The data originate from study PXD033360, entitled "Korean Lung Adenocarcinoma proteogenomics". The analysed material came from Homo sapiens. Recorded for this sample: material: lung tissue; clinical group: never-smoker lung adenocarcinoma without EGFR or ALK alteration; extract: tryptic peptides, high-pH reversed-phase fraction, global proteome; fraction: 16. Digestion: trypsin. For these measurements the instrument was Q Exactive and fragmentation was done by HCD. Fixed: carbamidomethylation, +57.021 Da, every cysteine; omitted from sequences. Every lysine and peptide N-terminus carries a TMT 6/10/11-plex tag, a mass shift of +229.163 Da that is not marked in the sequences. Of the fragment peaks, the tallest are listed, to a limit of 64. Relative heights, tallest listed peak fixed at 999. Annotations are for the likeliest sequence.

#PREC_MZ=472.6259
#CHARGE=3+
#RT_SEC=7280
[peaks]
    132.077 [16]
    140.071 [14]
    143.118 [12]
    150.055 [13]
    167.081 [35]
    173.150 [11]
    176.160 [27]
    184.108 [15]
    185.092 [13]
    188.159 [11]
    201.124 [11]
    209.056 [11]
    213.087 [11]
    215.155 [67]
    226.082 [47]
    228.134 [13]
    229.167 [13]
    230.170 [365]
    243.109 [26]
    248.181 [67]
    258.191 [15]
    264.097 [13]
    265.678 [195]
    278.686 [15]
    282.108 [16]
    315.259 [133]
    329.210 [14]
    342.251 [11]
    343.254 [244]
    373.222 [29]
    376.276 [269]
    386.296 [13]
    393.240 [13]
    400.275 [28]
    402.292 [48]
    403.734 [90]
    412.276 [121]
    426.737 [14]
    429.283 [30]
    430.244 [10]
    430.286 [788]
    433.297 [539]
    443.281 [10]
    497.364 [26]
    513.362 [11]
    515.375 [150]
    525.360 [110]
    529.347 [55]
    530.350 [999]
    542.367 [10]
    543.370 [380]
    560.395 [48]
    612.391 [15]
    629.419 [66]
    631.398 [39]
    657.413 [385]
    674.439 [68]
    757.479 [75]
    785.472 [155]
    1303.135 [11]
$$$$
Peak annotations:
| m/z | ion |
|---|---|
| 376.276 | y1 +K |
| 433.297 | y2 +G |
| 530.350 | y3 +P |
| 265.678 | y3²⁺ |
| 631.398 | y4 +T |
| 343.254 | b1 +I |
| 430.286 | b2 +S |
| 543.370 | b3 +I |
| 657.413 | b4 +N |
| 785.472 | b5 +Q |
| 412.276 | b2-H2O |
| 525.360 | b3-H2O |
| 315.259 | a1 |
| 402.292 | a2 |
| 515.375 | a3 |
| 629.419 | a4 |
| 757.479 | a5 |
| 201.124 | int(SI) |
| 228.134 | int(IN) |
| 243.109 | int(NQ) |
| 230.170 | intact tag |
Top hit: ISINQTPGK, probability 0.99
Modifications: only the fixed ones
Chemical formula: C57[13C]8H112N14[15N]2O18
Calculated monoisotopic mass: 1414.8550 Da
Mass error: +0.6 ppm
Share of listed intensity explained: 84%
Bonds covered: 8 of 8
Source protein: LIM domain only protein 7 (LMO7, Q8WWI1)
Location: 1043-1051
Measured neutral mass: 1414.856 Da